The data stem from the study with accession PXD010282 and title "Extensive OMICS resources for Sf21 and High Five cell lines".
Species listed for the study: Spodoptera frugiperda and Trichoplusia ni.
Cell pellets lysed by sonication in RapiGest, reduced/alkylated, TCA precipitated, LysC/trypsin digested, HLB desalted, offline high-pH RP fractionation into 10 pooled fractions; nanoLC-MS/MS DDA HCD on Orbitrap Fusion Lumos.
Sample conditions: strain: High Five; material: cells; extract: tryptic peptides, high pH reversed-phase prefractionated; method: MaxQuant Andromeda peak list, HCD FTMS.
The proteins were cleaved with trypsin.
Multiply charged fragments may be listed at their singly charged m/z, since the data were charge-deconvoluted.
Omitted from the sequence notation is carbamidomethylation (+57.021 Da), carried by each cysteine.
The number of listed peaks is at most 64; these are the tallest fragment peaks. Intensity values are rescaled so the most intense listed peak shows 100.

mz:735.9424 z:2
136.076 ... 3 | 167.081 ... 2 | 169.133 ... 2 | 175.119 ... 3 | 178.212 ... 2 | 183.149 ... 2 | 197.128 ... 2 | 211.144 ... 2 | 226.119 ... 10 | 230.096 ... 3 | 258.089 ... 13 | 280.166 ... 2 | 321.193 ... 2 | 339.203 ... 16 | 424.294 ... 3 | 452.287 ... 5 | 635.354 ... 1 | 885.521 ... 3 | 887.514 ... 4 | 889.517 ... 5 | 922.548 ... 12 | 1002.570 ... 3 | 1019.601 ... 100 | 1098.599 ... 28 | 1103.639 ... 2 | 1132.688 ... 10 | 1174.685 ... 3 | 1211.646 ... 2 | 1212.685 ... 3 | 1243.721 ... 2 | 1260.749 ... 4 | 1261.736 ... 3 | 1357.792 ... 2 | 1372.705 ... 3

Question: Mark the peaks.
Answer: 175.119 y(1), 183.149 a(2), 211.144 b(2), 226.119 internal PQ, 321.193 b(3)-H2O, 339.203 b(3), 424.294 a(4), 452.287 b(4), 635.354 internal PPAQLQ, 922.548 y(8), 1002.570 y(9)-NH3, 1019.601 y(9), 1132.688 y(10), 1243.721 y(11)-NH3, 1260.749 y(11), 1357.792 y(12)

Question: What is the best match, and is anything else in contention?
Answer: LPQLPPAQLQPLR, almost certain

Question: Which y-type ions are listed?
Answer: y1, y8, y9, y10, y11 and y12.

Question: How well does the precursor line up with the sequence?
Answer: From the calculated m/z, 735.9432, an error of -1.1 ppm follows.

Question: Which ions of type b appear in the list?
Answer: b2, b3 and b4.